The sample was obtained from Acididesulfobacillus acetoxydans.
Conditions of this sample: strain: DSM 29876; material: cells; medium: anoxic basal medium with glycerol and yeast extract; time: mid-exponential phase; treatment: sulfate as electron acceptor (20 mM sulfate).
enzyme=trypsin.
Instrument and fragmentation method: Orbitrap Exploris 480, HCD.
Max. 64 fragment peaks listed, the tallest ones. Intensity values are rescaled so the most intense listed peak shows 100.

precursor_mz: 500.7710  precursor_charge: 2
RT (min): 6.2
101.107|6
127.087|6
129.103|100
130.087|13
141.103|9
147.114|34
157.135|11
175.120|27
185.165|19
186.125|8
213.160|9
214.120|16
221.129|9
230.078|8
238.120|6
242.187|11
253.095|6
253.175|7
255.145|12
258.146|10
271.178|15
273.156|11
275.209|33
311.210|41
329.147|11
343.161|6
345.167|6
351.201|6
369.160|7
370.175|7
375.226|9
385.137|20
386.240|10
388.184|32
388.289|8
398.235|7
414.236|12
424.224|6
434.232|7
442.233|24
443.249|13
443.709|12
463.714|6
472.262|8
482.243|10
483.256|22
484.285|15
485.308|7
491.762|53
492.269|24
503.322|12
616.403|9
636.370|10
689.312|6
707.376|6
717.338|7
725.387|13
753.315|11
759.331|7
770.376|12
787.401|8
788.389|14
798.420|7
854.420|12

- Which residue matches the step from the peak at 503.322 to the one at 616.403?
  Here the gap is 113.081, a match for leucine or isoleucine (L/I) with its residue mass of 113.084.

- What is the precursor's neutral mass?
  Multiplying (m/z − 1.00728) by 2 gives a neutral mass of 999.527 Da.

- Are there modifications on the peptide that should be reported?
  Yes, this peptide has cyclisation to pyroglutamate on the N-terminus.

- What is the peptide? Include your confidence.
  (pyro)-QGDTLKVEK (0.99)

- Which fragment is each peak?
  [(147.11, "y1+"), (375.23, "y3+"), (503.32, "y4+"), (616.40, "y5+"), (385.14, "b4+"), (725.39, "b7+"), (129.10, "y1-H2O+"), (130.09, "y1-NH3+"), (258.15, "y2-H2O+"), (485.31, "y4-H2O+"), (707.38, "b7-H2O+"), (491.76, "precursor-H2O++"), (101.11, "imm K")]

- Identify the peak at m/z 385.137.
  Ion b4+ is the peak at m/z 385.137: the first 4 residues (QGDT), charge 1+.

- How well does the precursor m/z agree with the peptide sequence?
  m/z calculated: 500.7691. Resulting error: +3.8 ppm.

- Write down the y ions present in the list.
  y1, y3, y4 and y5.

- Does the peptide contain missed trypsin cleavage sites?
  1 left uncut: after K6.